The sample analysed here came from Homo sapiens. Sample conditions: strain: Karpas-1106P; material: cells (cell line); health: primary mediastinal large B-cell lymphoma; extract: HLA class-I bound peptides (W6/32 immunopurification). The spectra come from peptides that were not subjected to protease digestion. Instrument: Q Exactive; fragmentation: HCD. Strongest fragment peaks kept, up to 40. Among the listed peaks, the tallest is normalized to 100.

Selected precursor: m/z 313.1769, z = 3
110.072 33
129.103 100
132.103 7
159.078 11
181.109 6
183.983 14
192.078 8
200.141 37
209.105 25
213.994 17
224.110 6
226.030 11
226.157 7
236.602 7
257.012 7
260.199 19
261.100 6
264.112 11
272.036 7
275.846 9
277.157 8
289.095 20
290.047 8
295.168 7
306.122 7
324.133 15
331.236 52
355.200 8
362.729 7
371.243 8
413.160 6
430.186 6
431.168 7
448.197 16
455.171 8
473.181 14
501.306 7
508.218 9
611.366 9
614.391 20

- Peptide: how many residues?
  9 amino acid residues.

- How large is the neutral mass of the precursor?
  The expression (m/z − 1.00728) × 3 evaluates to 936.509 Da.

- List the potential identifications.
  DAHPSVAKI
Assignment confidence: near certain, 99%

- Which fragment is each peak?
  immonium H 110.072
y1 132.103
a2 159.078
y2 260.199
b3-H2O 306.122
b3 324.133
y3 331.236
internal PSVA 355.200
b5 508.218
y6 614.391

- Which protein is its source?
  BAG family molecular chaperone regulator 5 (BAG5, Q9UL15), residues 178 to 186.

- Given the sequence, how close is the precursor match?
  The deviation from the calculated m/z of 313.1749 is +6.4 ppm.

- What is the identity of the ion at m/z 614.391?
  m/z 614.391 is y6: the last 6 residues (PSVAKI), charge 1+.

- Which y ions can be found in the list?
  y1, y2, y3 and y6.